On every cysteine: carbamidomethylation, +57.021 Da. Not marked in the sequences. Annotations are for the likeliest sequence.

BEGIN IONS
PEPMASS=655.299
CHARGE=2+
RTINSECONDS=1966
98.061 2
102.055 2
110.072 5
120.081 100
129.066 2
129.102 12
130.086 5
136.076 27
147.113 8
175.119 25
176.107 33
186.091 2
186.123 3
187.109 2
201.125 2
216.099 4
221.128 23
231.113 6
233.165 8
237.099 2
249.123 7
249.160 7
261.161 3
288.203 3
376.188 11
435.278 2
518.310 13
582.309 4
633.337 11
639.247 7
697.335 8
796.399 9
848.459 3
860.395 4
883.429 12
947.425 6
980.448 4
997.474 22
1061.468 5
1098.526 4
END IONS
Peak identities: immonium F = 120.081, immonium Y = 136.076, y1 = 175.119, a2 = 221.128, y8-CH4SO = 997.474, y4-CH4SO = 518.310, y7-CH4SO = 883.429, y5-CH4SO = 633.337, y6-CH4SO = 796.399, y5 = 697.335, internal FI-CO = 233.165, b2 = 249.123, b2-H2O = 231.113, y7 = 947.425, y8 = 1061.468, y9-CH4SO = 1098.526, internal TN = 216.099, y6 = 860.395, y4 = 582.309, internal FI = 261.161, y2 = 288.203, y3 = 435.278
What it could be:
1. FTNSYDM(ox)FIR (near certain)
Formula: C59H84N14O18S
Monoisotopic mass: 1308.5809 Da
Bonds covered: 8 of 9
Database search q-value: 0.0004
Organism: Leishmania mexicana
Precursor neutral mass: 1308.583 Da
Residues whose order the peaks leave open: F1-T2

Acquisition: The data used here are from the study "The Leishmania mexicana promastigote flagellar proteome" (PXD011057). Organism(s): Leishmania mexicana MHOM/GT/2001/U1103. The sample: run type: fraction series; time: promastigote stage; material: deflagellated cell bodies; extract: detergent-soluble (1% octylglucoside supernatant); fraction: gel slice 3. Proteins were proteolysed with trypsin. Source instrument: Q Exactive.